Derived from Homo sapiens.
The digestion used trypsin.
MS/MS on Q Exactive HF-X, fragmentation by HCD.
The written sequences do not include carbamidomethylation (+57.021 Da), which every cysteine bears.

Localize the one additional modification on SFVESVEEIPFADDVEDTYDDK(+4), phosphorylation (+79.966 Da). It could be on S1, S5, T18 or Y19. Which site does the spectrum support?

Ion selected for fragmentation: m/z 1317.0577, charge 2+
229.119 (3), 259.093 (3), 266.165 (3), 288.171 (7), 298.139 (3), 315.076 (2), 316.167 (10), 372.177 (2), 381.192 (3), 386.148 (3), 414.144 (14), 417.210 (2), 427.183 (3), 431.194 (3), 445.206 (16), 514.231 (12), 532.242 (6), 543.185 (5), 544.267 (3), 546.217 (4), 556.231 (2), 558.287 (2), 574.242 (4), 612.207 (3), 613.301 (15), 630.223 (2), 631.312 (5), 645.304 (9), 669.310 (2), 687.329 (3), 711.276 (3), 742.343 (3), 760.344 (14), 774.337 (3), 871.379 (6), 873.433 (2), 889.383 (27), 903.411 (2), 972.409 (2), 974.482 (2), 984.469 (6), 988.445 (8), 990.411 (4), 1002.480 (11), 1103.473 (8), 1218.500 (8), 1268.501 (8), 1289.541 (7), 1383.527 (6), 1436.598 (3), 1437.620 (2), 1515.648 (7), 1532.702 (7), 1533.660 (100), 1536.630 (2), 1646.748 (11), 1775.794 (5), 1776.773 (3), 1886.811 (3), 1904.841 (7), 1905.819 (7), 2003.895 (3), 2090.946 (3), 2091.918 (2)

Site: S1. Peptide: S(ph)FVESVEEIPFADDVEDTYDDK(+4). For b3 at 414.144, b4 at 543.185 and y18 at 2090.946, S1 gives a match and placement on S5 gives none. b3 at 414.144, y5 at 645.304 and y13 at 1533.660 will fit S1 but will not fit T18. The ions b3 at 414.144, y5 at 645.304 and y13 at 1533.660 fit S1 and not Y19.

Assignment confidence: 99%
Peak assignments: 229.119 is int VE | 259.093 is int EE | 266.165 is y2 | 315.076 is b2 | 316.167 is b3-H3PO4 | 372.177 is int EEI | 381.192 is y3 | 386.148 is a3 | 414.144 is b3 | 431.194 is int PFAD | 445.206 is b4-H3PO4 | 532.242 is b5-H3PO4 | 543.185 is b4 | 612.207 is b5-H2O | 630.223 is b5 | 631.312 is b6-H3PO4 | 645.304 is y5 | 711.276 is b6-H2O | 760.344 is y6 | 871.379 is y7-H2O | 889.383 is y7 | 988.445 is y8 | 1002.480 is b9-H3PO4 | 1103.473 is y9 | 1218.500 is y10 | 1289.541 is y11 | 1436.598 is y12 | 1515.648 is y13-H2O | 1533.660 is y13 | 1646.748 is y14 | 1775.794 is y15 | 1886.811 is y16-H2O | 1904.841 is y16 | 2003.895 is y17 | 2090.946 is y18